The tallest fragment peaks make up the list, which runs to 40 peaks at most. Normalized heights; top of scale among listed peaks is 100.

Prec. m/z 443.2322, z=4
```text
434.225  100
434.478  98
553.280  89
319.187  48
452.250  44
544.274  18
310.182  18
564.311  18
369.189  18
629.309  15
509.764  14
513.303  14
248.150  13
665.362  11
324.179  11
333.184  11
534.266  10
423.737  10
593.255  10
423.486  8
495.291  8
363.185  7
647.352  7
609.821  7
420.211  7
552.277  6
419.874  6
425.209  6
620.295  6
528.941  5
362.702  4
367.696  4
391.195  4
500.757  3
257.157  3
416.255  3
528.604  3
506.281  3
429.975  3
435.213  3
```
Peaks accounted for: y5 (513.303); y5^2+ (257.157); y8^2+ +FKD (452.250); y9^2+ +D (509.764); y10^2+ +S (553.280); y10^3+ (369.189); y11^2+ +I (609.821); y14^3+ +HS(fo)L (528.604); b5 (552.277); b6 +I (665.362); b6^2+ (333.184); b11^2+ (629.309); b11^3+ (419.874); y5-18 (495.291); y5-18^2+ (248.150); y9-18^2+ (500.757); y10-18^2+ (544.274); b5-18 (534.266); b6-18 (647.352); b6-18^2+ (324.179); b7-18^2+ (367.696); b8-18^2+ (425.209); int. DFK (391.195); b11^3+ 13C (420.211); y14^3+ 13C (528.941)
Peptide: SVHS(fo)LISDFKDPPTAK (0.20) / S(fo)VHSLISDFKDPPTAK (0.20)
Positional isomers that this scan does not fully resolve.
Measured neutral mass: 1768.900 Da

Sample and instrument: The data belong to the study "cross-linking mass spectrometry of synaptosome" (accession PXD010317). Source organism: Mus musculus. Synaptosomes/microsomes isolated by sucrose-gradient centrifugation, cross-linked with 1 mM DSSO, reduced, alkylated, Lys-C/trypsin digested, SCX fractionated; C18 reversed-phase LC on Orbitrap with CID-MS2-MS3-ETD-MS2 acquisition. Sample details: run type: fraction series; strain: C57BL/6; material: hippocampus; extract: synaptosome fraction; treatment: DSSO cross-linking; fraction: SCX fraction 18. Cleaved with trypsin. The mass spectrometer used was LTQ Orbitrap Elite, with CID as the fragmentation method.